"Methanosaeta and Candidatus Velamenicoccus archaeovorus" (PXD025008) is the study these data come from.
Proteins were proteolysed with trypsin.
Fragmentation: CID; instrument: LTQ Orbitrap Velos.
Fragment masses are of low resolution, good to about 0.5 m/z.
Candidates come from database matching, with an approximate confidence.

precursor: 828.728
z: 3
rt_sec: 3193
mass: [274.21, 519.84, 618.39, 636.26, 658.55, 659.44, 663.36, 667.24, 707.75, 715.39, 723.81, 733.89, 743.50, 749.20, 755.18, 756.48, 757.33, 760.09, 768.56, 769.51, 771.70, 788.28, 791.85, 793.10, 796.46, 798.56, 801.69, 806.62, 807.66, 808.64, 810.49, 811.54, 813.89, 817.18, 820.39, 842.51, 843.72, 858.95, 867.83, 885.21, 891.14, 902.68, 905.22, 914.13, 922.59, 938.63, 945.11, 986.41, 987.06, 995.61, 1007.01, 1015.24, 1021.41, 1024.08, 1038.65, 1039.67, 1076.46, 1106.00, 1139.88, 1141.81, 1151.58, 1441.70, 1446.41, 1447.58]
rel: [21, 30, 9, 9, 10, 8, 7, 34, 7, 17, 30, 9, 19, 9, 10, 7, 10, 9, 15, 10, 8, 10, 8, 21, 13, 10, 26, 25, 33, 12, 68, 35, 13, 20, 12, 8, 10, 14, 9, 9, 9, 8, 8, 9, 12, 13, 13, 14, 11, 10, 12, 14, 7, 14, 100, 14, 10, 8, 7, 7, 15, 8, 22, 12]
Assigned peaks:
y6 743.50
y7 +V 842.51
y9 +PV 1038.65
y9(2+) 519.84
y10 +L 1151.58
y14(2+) 771.70
y17(2+) +GAC(pam) 922.59
b13(2+) 667.24
b14(2+) +L 723.81
b18(2+) 945.11
b19(2+) +T 995.61
b20(2+) +G 1024.08
b21(2+) +Y 1106.00
y9-NH3 1021.41
b13-H2O(2+) 658.55
b20-H2O(2+) 1015.24
y18(2+) or b19-H2O(2+) 986.41
y9+i 1039.67
Proposed peptide: GQNNVQGAC(pam)DM(ox)GALPVVFTGYQK
Confidence in the match: 90%
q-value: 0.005
Neutral mass: 2483.162 Da
Stretches of unproven order: G1-Q6, G7-C9, D10-A13, P15-V16, Q22-K23